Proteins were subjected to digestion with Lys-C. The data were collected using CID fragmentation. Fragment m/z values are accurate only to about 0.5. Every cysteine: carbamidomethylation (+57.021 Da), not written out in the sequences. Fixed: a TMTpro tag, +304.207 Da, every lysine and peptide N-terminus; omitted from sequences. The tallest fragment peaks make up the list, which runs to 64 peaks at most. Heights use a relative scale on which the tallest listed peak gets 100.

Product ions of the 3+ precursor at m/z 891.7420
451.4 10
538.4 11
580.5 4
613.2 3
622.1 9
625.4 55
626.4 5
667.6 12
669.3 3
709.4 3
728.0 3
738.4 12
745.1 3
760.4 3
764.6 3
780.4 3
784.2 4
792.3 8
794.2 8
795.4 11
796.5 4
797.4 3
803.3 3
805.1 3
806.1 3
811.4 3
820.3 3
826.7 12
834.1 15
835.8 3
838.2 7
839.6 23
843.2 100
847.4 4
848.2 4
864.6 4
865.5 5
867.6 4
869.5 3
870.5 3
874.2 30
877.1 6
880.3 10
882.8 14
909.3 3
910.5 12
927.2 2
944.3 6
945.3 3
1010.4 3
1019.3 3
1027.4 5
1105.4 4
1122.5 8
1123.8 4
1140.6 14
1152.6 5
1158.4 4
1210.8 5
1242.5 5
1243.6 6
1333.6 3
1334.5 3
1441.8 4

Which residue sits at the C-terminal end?
The residue is lysine (K).

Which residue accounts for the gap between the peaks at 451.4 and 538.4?
They sit 87.0 apart, and that matches serine (S) (residue mass 87.0).

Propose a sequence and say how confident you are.
VQHNGNCQPNEES(+79.97)PCSK - confident, 99%

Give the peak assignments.
451.4 y1 | 538.4 y2 | 622.1 b8++ | 667.6 y8++ or y9-H3PO4++ | 669.3 b3 | 780.4 y10++ | 795.4 y4 | 796.5 y4 iso1 | 811.4 y11-H3PO4++ | 864.6 y5-H3PO4 | 1122.5 y7-H3PO4 | 1242.5 b8 | 1333.6 y9-H3PO4